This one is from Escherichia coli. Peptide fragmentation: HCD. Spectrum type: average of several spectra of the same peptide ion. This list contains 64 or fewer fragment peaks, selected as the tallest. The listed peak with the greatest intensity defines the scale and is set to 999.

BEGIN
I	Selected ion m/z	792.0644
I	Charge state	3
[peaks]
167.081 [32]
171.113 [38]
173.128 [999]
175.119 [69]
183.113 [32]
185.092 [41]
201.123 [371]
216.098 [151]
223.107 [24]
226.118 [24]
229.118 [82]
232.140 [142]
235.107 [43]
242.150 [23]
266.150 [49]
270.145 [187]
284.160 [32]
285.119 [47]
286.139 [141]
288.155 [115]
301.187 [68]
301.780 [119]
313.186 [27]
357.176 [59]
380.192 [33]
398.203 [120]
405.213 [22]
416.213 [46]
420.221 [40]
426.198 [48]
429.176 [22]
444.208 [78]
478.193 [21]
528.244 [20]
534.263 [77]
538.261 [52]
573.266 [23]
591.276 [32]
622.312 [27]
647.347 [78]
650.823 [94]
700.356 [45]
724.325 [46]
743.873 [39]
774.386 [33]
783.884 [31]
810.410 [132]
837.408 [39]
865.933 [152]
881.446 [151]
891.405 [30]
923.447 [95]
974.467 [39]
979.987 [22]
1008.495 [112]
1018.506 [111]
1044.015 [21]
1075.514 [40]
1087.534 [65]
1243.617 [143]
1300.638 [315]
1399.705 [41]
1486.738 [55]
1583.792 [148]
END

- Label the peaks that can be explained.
    175.119 y1 +R
  232.140 y2 +G
  420.221 y4 +ST
  534.263 y5 +N
  647.347 y6 +L
  810.410 y7 +Y
  881.446 y8 +A
  1018.506 y9 +H
  1243.617 y11 +PQ
  622.312 y11 2+
  1300.638 y12 +G
  650.823 y12 2+
  1399.705 y13 +V
  700.356 y13 2+
  1486.738 y14 +S
  743.873 y14 2+
  1583.792 y15 +P
  865.933 y16 2+ +F
  923.447 y17 2+ +D
  979.987 y18 2+ +L
  1008.495 y19 2+ +G
  1044.015 y20 2+ +A
  1087.534 y21 2+ +S
  201.123 b2 +SI
  288.155 b3 +S
  416.213 b5 +AG
  783.884 y15-NH3 2+
  183.113 b2-H2O
  270.145 b3-H2O
  398.203 b5-H2O
  173.128 a2
  167.081 internal PS-H2O
  171.113 internal GL
  185.092 internal PS
  216.098 internal SAG
  226.118 internal PQ
  229.118 internal LD
  235.107 internal AY
  242.150 internal AGL
  266.150 internal PSV-H2O
  284.160 internal PSV
  286.139 internal GLD
  357.176 internal AGLD

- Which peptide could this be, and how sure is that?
  #1 SISAGLDFPSVGPQHAYLNSTGR (0.99)